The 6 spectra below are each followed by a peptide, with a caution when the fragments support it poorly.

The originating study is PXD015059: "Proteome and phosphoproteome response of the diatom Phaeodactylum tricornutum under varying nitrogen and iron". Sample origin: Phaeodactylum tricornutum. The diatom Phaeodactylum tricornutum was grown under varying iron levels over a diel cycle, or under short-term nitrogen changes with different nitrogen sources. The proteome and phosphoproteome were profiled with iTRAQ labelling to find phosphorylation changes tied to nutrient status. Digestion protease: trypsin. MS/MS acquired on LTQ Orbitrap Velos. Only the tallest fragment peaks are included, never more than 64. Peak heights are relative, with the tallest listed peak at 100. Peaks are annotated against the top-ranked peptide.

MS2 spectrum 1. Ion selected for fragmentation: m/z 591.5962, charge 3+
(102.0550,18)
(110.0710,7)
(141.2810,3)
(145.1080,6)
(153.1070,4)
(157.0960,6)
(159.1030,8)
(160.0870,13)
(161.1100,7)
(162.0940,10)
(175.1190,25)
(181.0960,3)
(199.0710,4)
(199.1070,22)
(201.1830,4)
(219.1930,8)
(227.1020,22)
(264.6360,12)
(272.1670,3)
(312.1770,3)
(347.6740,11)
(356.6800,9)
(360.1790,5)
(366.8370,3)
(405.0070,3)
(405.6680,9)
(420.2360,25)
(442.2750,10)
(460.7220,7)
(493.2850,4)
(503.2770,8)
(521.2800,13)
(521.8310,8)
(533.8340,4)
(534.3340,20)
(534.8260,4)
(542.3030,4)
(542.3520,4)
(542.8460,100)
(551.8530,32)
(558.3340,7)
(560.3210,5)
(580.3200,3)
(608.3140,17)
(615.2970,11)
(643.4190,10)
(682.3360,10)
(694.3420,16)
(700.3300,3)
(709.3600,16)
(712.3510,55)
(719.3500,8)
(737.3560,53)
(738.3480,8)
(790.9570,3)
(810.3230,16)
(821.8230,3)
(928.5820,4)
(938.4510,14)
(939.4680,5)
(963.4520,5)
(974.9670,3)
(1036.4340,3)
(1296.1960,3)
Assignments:
mz,ion
175.12,y1
312.18,y2
810.32,y6
405.67,y6^2
1036.43,y8
420.24,b1
521.28,b2
608.31,b3
737.36,b4
963.45,b6
264.64,y4-H3PO4^2
615.30,y5-H3PO4
712.35,y6-H3PO4
356.68,y6-H3PO4^2
938.45,y8-H3PO4
503.28,b2-H2O
719.35,b4-H2O
493.29,a2
580.32,a3
709.36,a4
102.06,E immonium
110.07,H immonium
Hits:
#1 (itraq8)-DTSEPEPSS(ph)FHR	probable, 85%
#2 (itraq8)-DTSEPEPS(ph)SFHR	unlikely, 10%
PTMs: an iTRAQ 8-plex tag on the N-terminus and phosphorylation on S9
Calculated monoisotopic mass: 1771.7721 Da
Precursor neutral mass: 1771.767 Da
Order taken from the database: P5-E6, P7-F10

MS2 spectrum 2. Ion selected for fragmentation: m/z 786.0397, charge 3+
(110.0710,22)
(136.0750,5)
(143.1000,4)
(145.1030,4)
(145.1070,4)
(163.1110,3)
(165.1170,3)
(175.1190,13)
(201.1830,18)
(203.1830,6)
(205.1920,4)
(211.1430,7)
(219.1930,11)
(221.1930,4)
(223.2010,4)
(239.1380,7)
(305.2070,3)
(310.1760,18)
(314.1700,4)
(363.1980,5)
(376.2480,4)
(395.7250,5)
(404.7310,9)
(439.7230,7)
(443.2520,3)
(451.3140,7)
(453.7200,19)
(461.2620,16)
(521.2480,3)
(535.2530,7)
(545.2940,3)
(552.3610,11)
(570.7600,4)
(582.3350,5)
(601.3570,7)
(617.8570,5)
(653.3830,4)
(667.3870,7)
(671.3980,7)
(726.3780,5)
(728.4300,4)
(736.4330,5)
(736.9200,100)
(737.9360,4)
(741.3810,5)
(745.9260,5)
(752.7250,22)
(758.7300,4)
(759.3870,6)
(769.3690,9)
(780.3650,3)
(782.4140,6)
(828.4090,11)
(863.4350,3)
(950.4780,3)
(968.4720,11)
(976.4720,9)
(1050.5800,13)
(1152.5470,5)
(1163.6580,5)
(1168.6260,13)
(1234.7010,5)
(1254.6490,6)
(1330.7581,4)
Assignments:
mz,ion
451.31,y1
552.36,y2
667.39,y3
782.41,y4
968.47,y6
769.37,b4
453.72,b5^2
535.25,b6^2
461.26,b2-H3PO4
671.40,b4-H3PO4
404.73,b5-H3PO4^2
741.38,a4
110.07,H immonium
136.08,Y immonium
Hits:
#1 (itraq8)-SS(ph)PIHYATM(ox)GEDDTK(itraq8)	likely, 80%
#2 (itraq8)-S(ph)SPIHYATM(ox)GEDDTK(itraq8)	unlikely, 20%
Precursor neutral mass: 2355.097 Da

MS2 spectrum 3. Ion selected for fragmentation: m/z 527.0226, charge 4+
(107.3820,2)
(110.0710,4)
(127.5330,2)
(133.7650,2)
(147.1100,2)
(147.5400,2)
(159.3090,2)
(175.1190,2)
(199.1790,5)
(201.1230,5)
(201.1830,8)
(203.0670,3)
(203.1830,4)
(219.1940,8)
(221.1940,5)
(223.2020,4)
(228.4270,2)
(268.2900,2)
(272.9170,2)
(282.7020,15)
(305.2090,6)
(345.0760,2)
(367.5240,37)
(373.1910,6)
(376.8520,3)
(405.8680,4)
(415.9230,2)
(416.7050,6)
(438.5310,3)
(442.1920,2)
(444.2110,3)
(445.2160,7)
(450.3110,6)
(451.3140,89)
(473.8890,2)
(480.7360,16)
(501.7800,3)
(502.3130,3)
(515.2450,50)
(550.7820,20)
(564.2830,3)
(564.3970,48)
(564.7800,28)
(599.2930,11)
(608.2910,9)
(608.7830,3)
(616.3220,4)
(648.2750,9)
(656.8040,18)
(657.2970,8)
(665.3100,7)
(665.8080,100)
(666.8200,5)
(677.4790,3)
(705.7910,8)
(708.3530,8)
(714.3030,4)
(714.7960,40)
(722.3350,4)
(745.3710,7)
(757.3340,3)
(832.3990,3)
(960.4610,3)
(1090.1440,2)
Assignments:
mz,ion
451.31,y1
564.40,y2
282.70,y2^2
677.48,y3
745.37,b4
373.19,b4^2
832.40,b5
416.71,b5^2
445.22,b6^2
960.46,b7
480.74,b7^2
714.80,b11^2
515.25,b8-H3PO4^2
564.78,b9-H3PO4^2
608.29,b10-H3PO4^2
648.28,b10-H2O^2
665.81,b11-H3PO4^2
705.79,b11-H2O^2
110.07,H immonium
305.21,cleaved tag
Hits:
#1 (itraq8)-SSHESGAS(ph)VSDIIK(itraq8)	confident, 98%
PTMs: an iTRAQ 8-plex tag on the N-terminus, phosphorylation on S8 and an iTRAQ 8-plex tag on K14
Calculated monoisotopic mass: 2104.0663 Da
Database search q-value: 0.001
Precursor neutral mass: 2104.061 Da
Order taken from the database: S1-E4, S8-D11

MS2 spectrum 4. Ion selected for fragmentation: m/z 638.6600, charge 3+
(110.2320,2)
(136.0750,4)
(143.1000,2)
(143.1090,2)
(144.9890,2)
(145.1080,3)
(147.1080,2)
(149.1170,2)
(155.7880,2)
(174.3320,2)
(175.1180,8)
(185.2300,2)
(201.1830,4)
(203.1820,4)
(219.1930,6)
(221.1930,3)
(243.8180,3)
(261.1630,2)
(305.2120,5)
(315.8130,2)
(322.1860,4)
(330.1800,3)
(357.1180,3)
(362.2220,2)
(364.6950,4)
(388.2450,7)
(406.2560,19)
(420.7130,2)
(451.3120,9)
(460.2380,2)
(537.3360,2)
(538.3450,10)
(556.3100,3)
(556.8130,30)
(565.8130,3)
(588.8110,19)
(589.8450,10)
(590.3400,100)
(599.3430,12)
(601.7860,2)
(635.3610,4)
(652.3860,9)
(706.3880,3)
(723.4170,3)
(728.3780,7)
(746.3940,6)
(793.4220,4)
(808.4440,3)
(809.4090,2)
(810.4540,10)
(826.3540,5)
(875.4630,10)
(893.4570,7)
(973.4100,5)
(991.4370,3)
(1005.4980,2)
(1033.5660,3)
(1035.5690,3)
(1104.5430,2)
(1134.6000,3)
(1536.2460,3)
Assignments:
mz,ion
451.31,y1
538.35,y2
652.39,y3
723.42,y4
810.45,y5
406.26,b1
590.34,b3
991.44,b6
261.16,y2-NH3^2
635.36,y3-NH3
706.39,y4-NH3
793.42,y5-NH3
746.39,b5-H3PO4
826.35,b5-H2O
893.46,b6-H3PO4
973.41,b6-H2O
305.21,cleaved tag
Hits:
#1 (itraq8)-TPSS(ph)SFLSANSK(itraq8)	possible, 45%
#2 (itraq8)-TPS(ph)SSFLSANSK(itraq8)	unlikely, 30%
#3 (itraq8)-TPSSS(ph)FLSANSK(itraq8)	unlikely, 15%
Precursor neutral mass: 1912.958 Da

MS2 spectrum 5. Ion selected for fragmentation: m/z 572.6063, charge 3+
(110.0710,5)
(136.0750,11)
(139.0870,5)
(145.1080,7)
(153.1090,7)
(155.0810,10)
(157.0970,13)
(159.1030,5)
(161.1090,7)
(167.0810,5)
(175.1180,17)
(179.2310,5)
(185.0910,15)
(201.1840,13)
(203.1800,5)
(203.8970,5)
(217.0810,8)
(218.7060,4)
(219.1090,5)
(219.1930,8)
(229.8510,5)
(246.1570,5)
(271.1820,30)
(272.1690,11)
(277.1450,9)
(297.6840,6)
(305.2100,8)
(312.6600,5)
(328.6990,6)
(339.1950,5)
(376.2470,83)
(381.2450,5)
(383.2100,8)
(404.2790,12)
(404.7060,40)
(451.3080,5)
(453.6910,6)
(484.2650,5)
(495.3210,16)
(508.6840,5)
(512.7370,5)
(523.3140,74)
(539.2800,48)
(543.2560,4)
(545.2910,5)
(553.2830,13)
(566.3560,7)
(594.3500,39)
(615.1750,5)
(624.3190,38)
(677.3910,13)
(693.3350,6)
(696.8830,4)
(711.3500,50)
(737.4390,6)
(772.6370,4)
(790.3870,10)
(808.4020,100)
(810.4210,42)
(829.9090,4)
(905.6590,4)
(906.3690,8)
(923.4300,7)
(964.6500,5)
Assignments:
mz,ion
175.12,y1
246.16,y2
383.21,y3
484.27,y4
906.37,y8
453.69,y8^2
376.25,b1
523.31,b2
594.35,b3
810.42,b5
553.28,y5-H3PO4
277.15,y5-H3PO4^2
624.32,y6-H3PO4
312.66,y6-H3PO4^2
711.35,y7-H3PO4
808.40,y8-H3PO4
404.71,y8-H3PO4^2
923.43,y9-H3PO4
512.74,y10-H3PO4^2
677.39,b4-H2O
495.32,a2
566.36,a3
157.10,int(PS-CO)
167.08,int(PS-H2O)
185.09,int(PS)
217.08,int(TD)
219.11,int(FA)
110.07,H immonium
305.21,cleaved tag
Hits:
#1 (itraq8)-AFATDPSAS(ph)THAR	probable, 90%
#2 (itraq8)-AFATDPSAST(ph)HAR	unlikely, 10%
PTMs: an iTRAQ 8-plex tag on the N-terminus and phosphorylation on S9
Calculated monoisotopic mass: 1714.7983 Da
Precursor neutral mass: 1714.797 Da
Order taken from the database: T4-D5, P6-S9

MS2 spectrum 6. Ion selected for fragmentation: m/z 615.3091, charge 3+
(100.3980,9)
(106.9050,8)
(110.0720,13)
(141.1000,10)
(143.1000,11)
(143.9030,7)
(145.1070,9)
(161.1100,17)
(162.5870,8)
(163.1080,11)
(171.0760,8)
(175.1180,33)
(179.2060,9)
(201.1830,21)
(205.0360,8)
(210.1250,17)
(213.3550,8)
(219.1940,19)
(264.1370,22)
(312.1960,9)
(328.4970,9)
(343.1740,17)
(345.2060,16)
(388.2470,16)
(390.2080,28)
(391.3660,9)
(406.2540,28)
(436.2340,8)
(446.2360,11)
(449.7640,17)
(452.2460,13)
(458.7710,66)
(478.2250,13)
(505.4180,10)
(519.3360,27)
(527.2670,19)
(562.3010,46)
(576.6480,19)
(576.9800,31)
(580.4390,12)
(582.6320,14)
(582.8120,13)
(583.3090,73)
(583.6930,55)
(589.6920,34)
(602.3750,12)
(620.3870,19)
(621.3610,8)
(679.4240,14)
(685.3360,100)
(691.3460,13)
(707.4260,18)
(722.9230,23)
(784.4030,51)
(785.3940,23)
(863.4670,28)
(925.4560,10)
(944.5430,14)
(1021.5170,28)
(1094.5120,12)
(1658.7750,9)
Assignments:
mz,ion
175.12,y1
390.21,y3
527.27,y4
264.14,y4^2
685.34,y6
343.17,y6^2
784.40,y7
406.25,b1
519.34,b2
620.39,b3
707.43,b4
602.38,b3-H2O
863.47,b6-H3PO4
679.42,a4
110.07,H immonium
Hits:
#1 (itraq8)-TLTSS(ph)SVVGTHSQR	possible, 45%
#2 (itraq8)-TLTSSS(ph)VVGTHSQR	possible, 40%
#3 (itraq8)-TLTS(ph)SSVVGTHSQR	unlikely, 10%
Precursor neutral mass: 1842.905 Da